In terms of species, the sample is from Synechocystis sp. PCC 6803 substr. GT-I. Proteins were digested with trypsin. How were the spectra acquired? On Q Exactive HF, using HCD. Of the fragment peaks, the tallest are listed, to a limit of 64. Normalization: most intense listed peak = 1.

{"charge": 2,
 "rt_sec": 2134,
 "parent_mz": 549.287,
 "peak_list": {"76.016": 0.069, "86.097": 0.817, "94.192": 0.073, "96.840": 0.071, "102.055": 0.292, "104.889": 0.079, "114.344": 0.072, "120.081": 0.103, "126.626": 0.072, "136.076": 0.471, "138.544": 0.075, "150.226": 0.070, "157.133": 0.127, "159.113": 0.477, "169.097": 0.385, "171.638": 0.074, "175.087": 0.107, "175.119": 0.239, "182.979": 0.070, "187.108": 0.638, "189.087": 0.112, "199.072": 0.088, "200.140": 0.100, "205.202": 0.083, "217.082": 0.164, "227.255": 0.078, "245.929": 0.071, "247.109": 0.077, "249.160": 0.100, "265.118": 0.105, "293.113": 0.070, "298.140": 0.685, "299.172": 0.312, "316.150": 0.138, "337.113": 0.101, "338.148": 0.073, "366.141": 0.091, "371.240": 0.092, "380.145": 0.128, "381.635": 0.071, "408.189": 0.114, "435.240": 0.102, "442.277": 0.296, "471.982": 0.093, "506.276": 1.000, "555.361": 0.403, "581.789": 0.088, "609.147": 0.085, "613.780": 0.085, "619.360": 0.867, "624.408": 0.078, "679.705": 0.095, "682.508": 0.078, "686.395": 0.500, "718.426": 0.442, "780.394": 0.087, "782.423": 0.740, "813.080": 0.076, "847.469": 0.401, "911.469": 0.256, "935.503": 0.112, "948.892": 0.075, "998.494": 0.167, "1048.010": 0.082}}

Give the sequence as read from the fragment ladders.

The precursor, m/z 549.287 with charge state 2+, has neutral mass 1096.559 Da.

Reading the y ions from the C-terminus, with water plus a proton (19.018) as the start:
y1 175.119: +156.101 = R
y3 435.240: +260.121 = a gap, perhaps L/I + M(+15.99), or P + Y
y4 506.276: +71.036 = A
y5 619.360: +113.084 = L/I
y6 782.423: +163.063 = Y
y7 911.469: +129.046 = E
y8 998.494: +87.025 = S
End of the y ladder to MH+: 99.07 = V

The b ladder begins at 1.007 (a proton) and is read from the N-terminus:
b2 187.108: +186.101 = a gap, perhaps S + V
b3 316.150: +129.042 = E

Result: VSEYLA[260.121]R, incomplete where a mass is shown. Each L may be isoleucine.

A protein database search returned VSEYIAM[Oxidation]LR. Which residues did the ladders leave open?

The gap of 260.121 is M[Oxidation]L, calculated 260.119.
Peptide mass: 1096.559 Da (calculated).

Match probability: 0.99
Assignments: y1 175.119 | y3 435.240 | y4 506.276 | y5 619.360 | y6 782.423 | y7 911.469 | y8 998.494 | b2 187.108 | b3 316.150 | y3-CH4SO 371.240 | y4-CH4SO 442.277 | y5-CH4SO 555.361 | y6-CH4SO 718.426 | y7-CH4SO 847.469 | b2-H2O 169.097 | b3-H2O 298.140 | a2 159.113 | int(SE-CO) 189.087 | int(SE-H2O) 199.072 | int(SE) 217.082 | int(EY-CO) 265.118 | int(EY) 293.113 | int(SEY) 380.145 | imm(L/I) 86.097 | imm(E) 102.055 | imm(Y) 136.076